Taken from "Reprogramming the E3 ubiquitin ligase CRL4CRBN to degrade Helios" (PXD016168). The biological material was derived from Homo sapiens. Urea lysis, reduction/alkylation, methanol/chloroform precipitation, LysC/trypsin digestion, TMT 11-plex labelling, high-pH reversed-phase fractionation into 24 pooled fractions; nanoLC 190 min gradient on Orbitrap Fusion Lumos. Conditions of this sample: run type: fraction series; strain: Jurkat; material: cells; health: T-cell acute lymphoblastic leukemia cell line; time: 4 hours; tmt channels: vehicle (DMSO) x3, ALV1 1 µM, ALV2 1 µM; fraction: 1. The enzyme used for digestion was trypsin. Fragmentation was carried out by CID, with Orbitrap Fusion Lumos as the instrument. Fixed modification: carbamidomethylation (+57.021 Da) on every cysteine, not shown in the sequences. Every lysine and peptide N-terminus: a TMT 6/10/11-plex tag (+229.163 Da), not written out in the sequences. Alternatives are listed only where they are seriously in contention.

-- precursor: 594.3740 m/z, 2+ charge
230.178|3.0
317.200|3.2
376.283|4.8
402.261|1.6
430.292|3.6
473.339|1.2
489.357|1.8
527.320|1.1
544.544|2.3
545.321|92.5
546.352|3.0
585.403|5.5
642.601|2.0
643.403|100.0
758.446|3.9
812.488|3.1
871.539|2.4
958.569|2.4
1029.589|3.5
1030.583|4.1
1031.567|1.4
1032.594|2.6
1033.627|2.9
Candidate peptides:
1. SIDPGLK | 0.75
2. SLDPGLK | 0.20
Leucine and isoleucine cannot be told apart here.
Identified fragments (first sequence):
- 545.321: b(3)
- 376.283: y(1)
- 758.446: y(5)
- 430.292: b(2)
- 317.200: b(1)
- 812.488: b(6)
- 871.539: y(6)
- 489.357: y(2)
- 527.320: b(3)-H2O